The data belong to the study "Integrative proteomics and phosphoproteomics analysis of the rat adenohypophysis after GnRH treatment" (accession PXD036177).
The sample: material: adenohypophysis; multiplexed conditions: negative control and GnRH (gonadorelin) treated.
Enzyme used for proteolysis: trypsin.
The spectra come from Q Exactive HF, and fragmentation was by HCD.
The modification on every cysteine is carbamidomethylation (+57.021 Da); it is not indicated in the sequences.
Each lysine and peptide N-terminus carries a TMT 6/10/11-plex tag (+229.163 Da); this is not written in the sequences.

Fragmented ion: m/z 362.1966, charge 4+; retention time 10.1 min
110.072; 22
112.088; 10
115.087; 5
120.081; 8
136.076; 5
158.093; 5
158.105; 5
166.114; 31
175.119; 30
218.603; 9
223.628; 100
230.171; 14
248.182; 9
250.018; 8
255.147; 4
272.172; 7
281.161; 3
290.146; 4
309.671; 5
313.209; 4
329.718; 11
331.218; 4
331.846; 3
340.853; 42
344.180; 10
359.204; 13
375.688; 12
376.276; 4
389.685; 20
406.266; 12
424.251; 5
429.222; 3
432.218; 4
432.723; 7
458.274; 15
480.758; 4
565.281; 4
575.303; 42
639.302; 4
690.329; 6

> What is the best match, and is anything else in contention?
GHHGCPLVSPR (0.99)

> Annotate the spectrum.
110.072,immonium H
112.088,immonium R-NH3
158.093,y1-NH3
175.119,y1
230.171,whole tag
255.147,y2-NH3
272.172,y2
281.161,b3²⁺
309.671,b4²⁺
359.204,y3
389.685,b5²⁺
424.251,b2
458.274,y4

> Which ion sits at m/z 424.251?
The peak at m/z 424.251 is b2: the first 2 residues (GH), charge 1+.

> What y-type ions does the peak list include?
y1, y2, y3 and y4.

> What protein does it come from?
Abhydrolase domain containing 15 (Abhd15, A0ABK0LZK2), residues 186 to 196.